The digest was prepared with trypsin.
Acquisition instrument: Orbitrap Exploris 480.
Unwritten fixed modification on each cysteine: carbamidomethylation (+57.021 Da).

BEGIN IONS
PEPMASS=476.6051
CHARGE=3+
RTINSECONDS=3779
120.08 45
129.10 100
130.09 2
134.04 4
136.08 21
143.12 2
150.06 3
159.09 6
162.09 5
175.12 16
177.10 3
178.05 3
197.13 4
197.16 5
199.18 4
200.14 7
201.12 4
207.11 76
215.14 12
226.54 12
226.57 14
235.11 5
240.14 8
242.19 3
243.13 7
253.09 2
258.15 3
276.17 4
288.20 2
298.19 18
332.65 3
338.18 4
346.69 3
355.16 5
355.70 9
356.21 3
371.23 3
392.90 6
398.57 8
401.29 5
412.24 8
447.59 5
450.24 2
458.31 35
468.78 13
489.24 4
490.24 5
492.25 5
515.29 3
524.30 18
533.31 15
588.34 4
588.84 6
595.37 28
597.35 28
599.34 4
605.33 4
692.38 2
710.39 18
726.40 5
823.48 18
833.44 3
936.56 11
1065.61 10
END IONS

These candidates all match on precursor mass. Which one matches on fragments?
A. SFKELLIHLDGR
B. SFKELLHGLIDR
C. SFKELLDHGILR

C
In terms of matched b and y ions, the counts are 13 for A, 13 for B and 19 for C.

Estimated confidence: firm, 99%
Explained peaks:
* 175.12 = y1
* 288.20 = y2
* 401.29 = y3
* 458.31 = y4
* 595.37 = y5
* 298.19 = y5^2
* 710.39 = y6
* 355.70 = y6^2
* 823.48 = y7
* 412.24 = y7^2
* 936.56 = y8
* 468.78 = y8^2
* 1065.61 = y9
* 533.31 = y9^2
* 597.35 = y10^2
* 398.57 = y10^3
* 447.59 = y11^3
* 235.11 = b2
* 492.25 = b4
* 605.33 = b5
* 833.44 = b7
* 346.69 = y6-H2O^2
* 524.30 = y9-H2O^2
* 588.34 = y10-H2O^2
* 588.84 = y10-NH3^2
* 207.11 = a2
* 215.14 = internal EL-CO
* 240.14 = internal KE-H2O
* 243.13 = internal EL
* 253.09 = internal DH
* 258.15 = internal KE
* 276.17 = internal FK
* 371.23 = internal KEL
* 120.08 = Imm-F